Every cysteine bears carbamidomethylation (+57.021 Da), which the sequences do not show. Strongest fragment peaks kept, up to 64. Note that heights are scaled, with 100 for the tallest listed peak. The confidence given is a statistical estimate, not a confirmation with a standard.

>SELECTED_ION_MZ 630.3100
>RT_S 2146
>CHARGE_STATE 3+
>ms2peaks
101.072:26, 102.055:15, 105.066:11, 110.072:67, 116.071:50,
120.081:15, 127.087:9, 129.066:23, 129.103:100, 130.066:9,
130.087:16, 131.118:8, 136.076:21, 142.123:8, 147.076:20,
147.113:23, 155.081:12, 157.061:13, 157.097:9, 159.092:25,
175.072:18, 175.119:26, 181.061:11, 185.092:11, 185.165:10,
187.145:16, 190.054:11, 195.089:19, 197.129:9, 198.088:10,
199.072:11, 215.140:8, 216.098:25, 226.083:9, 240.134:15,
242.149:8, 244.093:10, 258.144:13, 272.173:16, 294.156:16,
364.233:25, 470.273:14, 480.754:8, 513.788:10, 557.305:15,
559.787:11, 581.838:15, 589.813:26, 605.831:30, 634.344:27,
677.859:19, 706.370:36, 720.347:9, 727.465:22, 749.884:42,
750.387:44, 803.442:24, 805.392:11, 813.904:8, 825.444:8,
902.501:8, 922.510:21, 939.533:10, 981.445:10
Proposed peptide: SSSQSGSGPSSPDSVLRPR at M+1 - 0.90
Modifications: none
Calculated mass: 1886.9082 Da
Organism: Homo sapiens
Observed mass: 1887.908 Da (M+1 peak)
Marked peaks: 101.072: imm Q, 147.076: a2, 157.061: b2-H2O, 175.072: b2, 175.119: y1, 244.093: b3-H2O, 272.173: y2, 364.233: y6++, 470.273: y8++, 513.788: y9++, 557.305: y10++, 605.831: y11++, 634.344: y12++, 677.859: y13++, 706.370: y14++, 727.465: y6, 749.884: y15++, 750.387: y15++ isotope, 805.392: y16-NH3++, 813.904: y16++, 922.510: y8-NH3, 939.533: y8

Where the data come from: Sample from Homo sapiens. Experimental condition: material: peripheral blood mononuclear cells; treatment: untreated control; extract: cytoplasmic proteins; method: LC-MS/MS, Q Exactive. Enzyme: trypsin. The spectra were recorded with HCD fragmentation.